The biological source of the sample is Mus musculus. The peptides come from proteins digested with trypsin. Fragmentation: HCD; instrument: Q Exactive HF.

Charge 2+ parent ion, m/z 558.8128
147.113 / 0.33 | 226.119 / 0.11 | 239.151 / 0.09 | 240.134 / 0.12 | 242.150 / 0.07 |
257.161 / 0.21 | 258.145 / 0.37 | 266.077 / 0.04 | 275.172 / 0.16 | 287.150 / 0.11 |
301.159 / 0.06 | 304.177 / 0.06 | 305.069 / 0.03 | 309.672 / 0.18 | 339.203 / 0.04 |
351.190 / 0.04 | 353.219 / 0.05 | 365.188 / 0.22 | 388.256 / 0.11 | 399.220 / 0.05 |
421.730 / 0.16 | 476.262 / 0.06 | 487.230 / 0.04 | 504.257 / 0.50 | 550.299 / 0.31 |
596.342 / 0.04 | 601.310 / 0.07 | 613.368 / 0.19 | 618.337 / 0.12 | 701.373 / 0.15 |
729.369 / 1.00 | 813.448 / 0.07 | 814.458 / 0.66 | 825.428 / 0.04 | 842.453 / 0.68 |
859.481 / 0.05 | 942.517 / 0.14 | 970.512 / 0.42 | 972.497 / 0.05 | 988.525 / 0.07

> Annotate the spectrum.
147.113 → y1
275.172 → y2
388.256 → y3
613.368 → y5
813.448 → y7
304.177 → b2
504.257 → b4
601.310 → b5
301.159 → b5++
729.369 → b6
365.188 → b6++
842.453 → b7
421.730 → b7++
970.512 → b8
257.161 → y2-H2O
258.145 → y2-NH3
596.342 → y5-NH3
287.150 → b2-NH3
487.230 → b4-NH3
825.428 → b7-NH3
476.262 → a4
701.373 → a6
814.458 → a7
942.517 → a8
550.299 → precursor-NH3++
226.119 → int PQ
242.150 → int QL
339.203 → int PQL

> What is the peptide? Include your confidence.
FRAEPQLQK
Posterior probability: 0.99

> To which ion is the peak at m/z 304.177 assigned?
m/z 304.177: b2, the first 2 residues (FR), charge 1+.

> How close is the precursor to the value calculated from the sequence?
Error in ppm: +2.1 (calculated m/z 558.8116).

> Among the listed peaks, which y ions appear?
y1, y2, y3, y5 and y7.